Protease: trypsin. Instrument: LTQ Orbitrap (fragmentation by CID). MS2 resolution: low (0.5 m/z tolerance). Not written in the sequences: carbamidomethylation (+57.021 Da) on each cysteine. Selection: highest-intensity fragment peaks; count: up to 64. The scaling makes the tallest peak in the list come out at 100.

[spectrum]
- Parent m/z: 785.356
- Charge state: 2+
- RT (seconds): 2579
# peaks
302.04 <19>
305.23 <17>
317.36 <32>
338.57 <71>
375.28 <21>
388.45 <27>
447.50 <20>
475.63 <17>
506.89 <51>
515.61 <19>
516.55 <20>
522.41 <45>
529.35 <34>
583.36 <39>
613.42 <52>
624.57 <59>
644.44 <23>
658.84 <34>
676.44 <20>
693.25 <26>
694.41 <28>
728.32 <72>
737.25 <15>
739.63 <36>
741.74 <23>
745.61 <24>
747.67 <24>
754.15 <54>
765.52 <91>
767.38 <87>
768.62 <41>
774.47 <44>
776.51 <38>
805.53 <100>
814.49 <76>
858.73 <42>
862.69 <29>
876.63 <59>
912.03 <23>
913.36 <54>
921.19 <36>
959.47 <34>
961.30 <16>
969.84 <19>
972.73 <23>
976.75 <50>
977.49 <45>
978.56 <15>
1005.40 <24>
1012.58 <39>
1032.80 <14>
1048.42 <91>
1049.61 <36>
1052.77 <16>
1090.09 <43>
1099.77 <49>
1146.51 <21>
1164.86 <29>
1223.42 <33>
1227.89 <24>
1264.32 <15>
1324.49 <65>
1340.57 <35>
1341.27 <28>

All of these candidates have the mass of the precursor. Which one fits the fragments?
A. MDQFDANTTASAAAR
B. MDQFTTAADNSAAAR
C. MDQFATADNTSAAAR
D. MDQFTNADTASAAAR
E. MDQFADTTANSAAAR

It's C: MDQFATADNTSAAAR. Count of matched b and y ions: 8 for A, 7 for B, 12 for C, 8 for D and 9 for E.

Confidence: 0.99
Peaks accounted for: 317.36 -> y3, 375.28 -> b3, 388.45 -> y4, 475.63 -> y5, 522.41 -> b4, 676.44 -> b6-18, 694.41 -> b6, 765.52 -> b7, 776.51 -> p-18(2+), 805.53 -> y8, 876.63 -> y9, 977.49 -> y10, 978.56 -> y10+i, 1048.42 -> y11, 1049.61 -> y11+i, 1324.49 -> b13